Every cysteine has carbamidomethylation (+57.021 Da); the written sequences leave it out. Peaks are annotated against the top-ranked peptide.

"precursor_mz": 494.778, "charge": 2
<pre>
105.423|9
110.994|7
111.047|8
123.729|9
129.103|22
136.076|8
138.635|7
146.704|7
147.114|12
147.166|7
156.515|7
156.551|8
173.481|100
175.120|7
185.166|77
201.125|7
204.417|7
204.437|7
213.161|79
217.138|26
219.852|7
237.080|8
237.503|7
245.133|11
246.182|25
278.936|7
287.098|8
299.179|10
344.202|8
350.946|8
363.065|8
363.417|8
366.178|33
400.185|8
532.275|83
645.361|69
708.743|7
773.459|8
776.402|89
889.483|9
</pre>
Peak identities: 147.114 (y1 +K), 246.182 (y2 +V), 532.275 (y6), 645.361 (y7 +L), 776.402 (y8 +M), 889.483 (y9 +L), 213.161 (b2 +VL), 344.202 (b3 +M), 129.103 (y1-18), 185.166 (a2), 217.138 (internal LM-28), 245.133 (internal LM), 287.098 (internal GGGD)
Shortlist:
  VLMLGGGDVK - 99%
Modified residues: none
Bond coverage: 6 of 9
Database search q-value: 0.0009
Protein's organism: Nitratidesulfovibrio vulgaris
Measured neutral mass: 987.541 Da
Order taken from the database: G5-D8

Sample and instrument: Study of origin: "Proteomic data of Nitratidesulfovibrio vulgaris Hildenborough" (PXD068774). The sample comes from Nitratidesulfovibrio vulgaris str. Hildenborough. The sample: strain: Hildenborough DSM 644; material: whole cell pellet; treatment: no sulfamethoxazole; dose: 0 µM; medium: hydrogen, acetate, sulfate; time: day 31, late stationary phase; extract: tryptic digest of crude extract. Peptides were produced with trypsin as the protease. Fragmentation by HCD; spectra measured on Orbitrap Fusion.